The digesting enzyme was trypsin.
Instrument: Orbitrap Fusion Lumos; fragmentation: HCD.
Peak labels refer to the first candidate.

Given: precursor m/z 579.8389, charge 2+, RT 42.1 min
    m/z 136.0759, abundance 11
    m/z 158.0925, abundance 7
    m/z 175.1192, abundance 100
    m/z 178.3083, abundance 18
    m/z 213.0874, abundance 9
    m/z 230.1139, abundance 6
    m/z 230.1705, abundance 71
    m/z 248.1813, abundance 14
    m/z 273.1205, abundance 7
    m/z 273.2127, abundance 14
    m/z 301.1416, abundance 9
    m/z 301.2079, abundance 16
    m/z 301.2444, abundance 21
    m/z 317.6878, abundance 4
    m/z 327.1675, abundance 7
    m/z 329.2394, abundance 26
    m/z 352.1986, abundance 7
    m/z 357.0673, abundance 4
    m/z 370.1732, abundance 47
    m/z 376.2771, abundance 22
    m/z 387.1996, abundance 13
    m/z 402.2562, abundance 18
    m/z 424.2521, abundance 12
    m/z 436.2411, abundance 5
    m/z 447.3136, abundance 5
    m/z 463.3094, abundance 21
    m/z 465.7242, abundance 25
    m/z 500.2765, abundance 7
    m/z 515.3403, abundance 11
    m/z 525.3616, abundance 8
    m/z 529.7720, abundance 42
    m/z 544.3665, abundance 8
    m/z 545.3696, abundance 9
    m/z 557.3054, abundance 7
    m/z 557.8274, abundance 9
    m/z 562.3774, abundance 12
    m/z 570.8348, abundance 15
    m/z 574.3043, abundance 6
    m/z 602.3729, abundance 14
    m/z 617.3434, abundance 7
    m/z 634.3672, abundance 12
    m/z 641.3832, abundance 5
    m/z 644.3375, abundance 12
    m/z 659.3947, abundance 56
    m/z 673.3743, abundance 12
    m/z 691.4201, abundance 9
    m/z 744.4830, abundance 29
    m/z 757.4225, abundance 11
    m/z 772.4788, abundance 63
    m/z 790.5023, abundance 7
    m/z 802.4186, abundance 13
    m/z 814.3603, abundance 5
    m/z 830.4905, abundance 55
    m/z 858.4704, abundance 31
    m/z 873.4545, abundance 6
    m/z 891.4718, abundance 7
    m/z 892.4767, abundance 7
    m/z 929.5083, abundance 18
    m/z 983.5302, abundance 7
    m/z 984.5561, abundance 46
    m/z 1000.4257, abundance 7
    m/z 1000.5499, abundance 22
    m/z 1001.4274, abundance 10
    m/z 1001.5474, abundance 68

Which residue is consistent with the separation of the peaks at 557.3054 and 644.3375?
Observed 87.0321, residue mass 87.0320, matched to serine (S).

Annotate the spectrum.
175.12 y1, 387.20 y3, 557.31 y5, 644.34 y6, 757.42 y7, 858.47 y8, 301.21 b1, 402.26 b2, 515.34 b3, 602.37 b4, 659.39 b5, 772.48 b6, 984.56 b8, 158.09 y1-17, 273.12 y2-17, 370.17 y3-17, 641.38 b5-18, 273.21 a1, 744.48 a6, 570.83 precursor-18(2+), 213.09 PD internal, 230.17 cleaved tag

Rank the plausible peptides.
[TMT6plex]-ATLSGLPDR - high
Looks chimeric with: [TMT6plex]-QESVEATAEVSK[TMT6plex] (3+), giving 376.28 y1, 463.31 y2, 562.38 y3, 574.30 b3, 673.37 b4, 691.42 y4, 802.42 b5, 873.45 b6